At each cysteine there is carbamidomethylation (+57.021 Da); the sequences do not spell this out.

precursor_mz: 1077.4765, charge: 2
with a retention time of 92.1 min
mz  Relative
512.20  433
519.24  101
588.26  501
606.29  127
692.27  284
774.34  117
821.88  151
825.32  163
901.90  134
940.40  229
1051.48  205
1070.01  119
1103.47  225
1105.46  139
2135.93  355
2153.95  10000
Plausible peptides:
#1 FGFCPSELLYTFDGNSDGK (0.90)
Modified residues: only the fixed ones
Theoretical neutral mass: 2152.9412 Da
Precursor error: -1.3 ppm
Intensity explained: 89%
Bond coverage: 6 of 18
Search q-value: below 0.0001
Measured neutral mass: 2152.938 Da
Order taken from the database: F1-F3, P5-E7, T11-F12, D13-K19
Peak assignments: 512.20 (b4) | 692.27 (y7) | 821.88 (y15++) | 825.32 (b7) | 901.90 (y16++) | 940.40 (y9) | 1051.48 (b9) | 1103.47 (y10) | 2153.95 (prec)

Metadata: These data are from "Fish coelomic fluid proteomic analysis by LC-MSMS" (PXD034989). The peptides come from proteins digested with trypsin. Acquired on timsTOF Pro.